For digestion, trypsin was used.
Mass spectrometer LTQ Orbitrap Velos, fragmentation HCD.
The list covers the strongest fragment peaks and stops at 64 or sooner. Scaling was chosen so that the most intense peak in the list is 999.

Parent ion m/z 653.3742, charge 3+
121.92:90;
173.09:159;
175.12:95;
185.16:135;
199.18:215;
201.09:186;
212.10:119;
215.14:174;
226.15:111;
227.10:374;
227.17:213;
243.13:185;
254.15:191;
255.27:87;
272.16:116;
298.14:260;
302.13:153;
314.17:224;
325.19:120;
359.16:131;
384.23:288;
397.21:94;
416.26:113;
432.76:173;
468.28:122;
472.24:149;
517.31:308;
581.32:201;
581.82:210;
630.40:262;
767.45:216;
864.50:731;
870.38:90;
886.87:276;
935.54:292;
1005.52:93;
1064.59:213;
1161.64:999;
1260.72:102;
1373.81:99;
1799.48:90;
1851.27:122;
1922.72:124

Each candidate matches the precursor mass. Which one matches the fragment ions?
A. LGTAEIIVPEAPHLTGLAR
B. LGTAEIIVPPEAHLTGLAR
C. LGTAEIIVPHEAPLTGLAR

Option A. Series b and y, matched ions: 17 for A, 13 for B and 11 for C.

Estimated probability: 0.99
Annotation: 173.09 int. TA, 175.12 y1, 199.18 int. II-CO, 201.09 int. AE, 215.14 int. LT, 227.10 int. PE, 227.17 int. II, 243.13 int. EI, 254.15 b3-H2O, 272.16 b3, 298.14 int. PEA, 314.17 int. AEI, 325.19 b4-H2O, 359.16 int. GTAE, 384.23 y7^2+, 397.21 int. VPEA, 416.26 y4, 432.76 y8^2+, 468.28 y9^2+, 472.24 b5, 517.31 y5, 581.32 y11^2+, 581.82 y11^2+ isotope, 630.40 y6, 767.45 y7, 864.50 y8, 935.54 y9, 1064.59 y10, 1161.64 y11, 1260.72 y12, 1373.81 y13